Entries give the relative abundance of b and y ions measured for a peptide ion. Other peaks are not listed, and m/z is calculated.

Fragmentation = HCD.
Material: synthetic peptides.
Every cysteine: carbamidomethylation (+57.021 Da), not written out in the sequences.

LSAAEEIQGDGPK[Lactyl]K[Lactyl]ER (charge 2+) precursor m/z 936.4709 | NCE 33
175.119 71 y1
201.123 5 b2
272.160 16 b3
304.162 14 y2
343.198 12 b4
472.240 8 b5
504.278 20 y3
601.283 17 b6
801.446 15 y5
858.468 100 y6
973.495 14 y7
1030.516 96 y8
1158.575 76 y9
1271.659 44 y10
1400.702 20 y11
1529.744 11 y12
1600.781 4 y13

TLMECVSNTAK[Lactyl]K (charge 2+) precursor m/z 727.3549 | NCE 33
147.113 19 y1
215.139 100 b2
346.180 8 b3
347.229 45 y2
418.266 17 y3
475.222 5 b4
519.314 18 y4
633.357 21 y5
720.389 99 y6
819.457 55 y7

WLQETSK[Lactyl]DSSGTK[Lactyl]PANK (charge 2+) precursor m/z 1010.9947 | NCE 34
261.156 22 y2
300.171 12 b2
332.193 6 y3
428.229 8 b3
429.246 100 y4
629.362 8 y5
787.431 9 y7
874.463 10 y8
945.468 19 b7
961.495 16 y9
1076.522 14 y10
1276.638 6 y11
1363.670 11 y12
1464.718 8 y13
1593.760 7 y14

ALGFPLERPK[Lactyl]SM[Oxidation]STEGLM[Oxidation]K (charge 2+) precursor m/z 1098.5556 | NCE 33
147.113 24 y1
185.128 61 b2
242.150 100 b3
294.148 79 y2
389.218 21 b4
464.254 44 y4
486.271 8 b5
884.499 46 b8
1181.668 27 b10
1268.700 14 b11
1789.879 10 b16

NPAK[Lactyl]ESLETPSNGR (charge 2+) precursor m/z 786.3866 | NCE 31
175.119 100 y1
212.103 39 b2
232.140 8 y2
283.140 21 b3
483.256 9 b4
530.268 67 y5
612.299 47 b5
631.316 43 y6
645.320 3 y11++
729.365 47 y13++
760.358 13 y7
873.442 21 y8
960.474 50 y9
1042.505 14 b9
1089.517 65 y10
1226.590 1 b11
1289.633 22 y11
1360.670 12 y12

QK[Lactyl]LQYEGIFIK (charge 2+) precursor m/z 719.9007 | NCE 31
147.113 100 y1
260.197 51 y2
329.182 74 b2
367.198 1 b5++
407.265 92 y3
431.719 1 b6++
442.266 39 b3
516.772 2 b8++
520.349 8 y4
570.325 5 b4
577.371 47 y5
590.306 4 b9++
706.413 31 y6
862.430 2 b6
869.477 77 y7
919.452 9 b7
997.535 45 y8
1032.536 3 b8
1110.619 70 y9
1310.735 5 y10

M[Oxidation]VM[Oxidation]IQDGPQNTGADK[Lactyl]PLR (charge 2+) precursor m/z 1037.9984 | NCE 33
175.119 24 y1
247.111 40 b2
385.256 62 y3
394.146 100 b3
507.231 17 b4
585.372 78 y4
635.289 5 b5
700.399 18 y5
750.316 7 b6
771.436 9 y6
807.338 5 b7
828.457 39 y7
929.505 31 y8
1043.548 24 y9
1171.607 5 y10
1268.659 52 y11
1325.681 99 y12
1440.708 60 y13
1568.766 28 y14
1681.850 15 y15

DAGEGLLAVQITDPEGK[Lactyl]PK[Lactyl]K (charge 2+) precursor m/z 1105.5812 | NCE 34
147.113 10 y1
187.071 13 b2
244.093 18 b3
347.229 8 y2
430.157 8 b5
444.282 100 y3
543.241 16 b6
656.325 13 b7
701.419 9 y5
727.362 10 b8
927.515 93 y7
1143.589 19 y9
1256.673 14 y10
1384.732 11 y11
1483.800 8 y12
1554.837 14 y13

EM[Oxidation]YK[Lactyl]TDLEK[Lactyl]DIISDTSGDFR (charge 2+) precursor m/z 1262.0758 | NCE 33
175.119 14 y1
277.085 20 b2
322.187 100 y2
437.214 2 y3
440.149 7 b3
494.236 6 y4
581.268 11 y5
640.265 9 b4
682.315 48 y6
741.312 3 b5
797.342 15 y7
884.374 68 y8
969.423 4 b7
997.458 40 y9
1098.466 3 b8
1110.543 30 y10
1225.570 26 y11
1425.686 24 y12
1554.728 17 y13
1667.812 11 y14
1782.839 13 y15
1883.887 15 y16